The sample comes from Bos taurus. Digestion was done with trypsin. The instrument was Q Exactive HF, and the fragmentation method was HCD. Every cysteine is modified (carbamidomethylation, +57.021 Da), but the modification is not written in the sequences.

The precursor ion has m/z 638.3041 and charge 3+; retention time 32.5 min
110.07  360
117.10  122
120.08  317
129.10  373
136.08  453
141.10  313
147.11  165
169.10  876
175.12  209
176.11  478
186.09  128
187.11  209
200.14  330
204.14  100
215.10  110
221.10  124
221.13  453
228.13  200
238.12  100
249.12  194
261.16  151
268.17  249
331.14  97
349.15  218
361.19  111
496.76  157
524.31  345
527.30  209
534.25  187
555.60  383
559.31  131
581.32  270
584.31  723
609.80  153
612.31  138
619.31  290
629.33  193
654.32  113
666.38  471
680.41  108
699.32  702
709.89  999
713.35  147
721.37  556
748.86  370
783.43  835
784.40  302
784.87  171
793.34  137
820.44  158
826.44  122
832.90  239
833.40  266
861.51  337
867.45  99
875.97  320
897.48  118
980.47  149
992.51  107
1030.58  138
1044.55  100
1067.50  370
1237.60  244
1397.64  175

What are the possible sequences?
#1 FTPAVCGLSCVHGPTGPR - 90%

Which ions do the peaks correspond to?
imm(H) (110.07); imm(F) (120.08); y1 (175.12); a2 (221.13); b2 (249.12); internal PAV (268.17); internal AVC (331.14); y7++ (361.19); y5 (527.30); y10++ (534.25); y16+++ (555.60); y6 (584.31); y12++ (619.31); y13++ (699.32); y7 (721.37); y14++ (748.86); y8 (820.44); y16++ (832.90); y16++ M+1 (833.40); y9 (980.47); y10 (1067.50); y12 (1237.60); y13 (1397.64)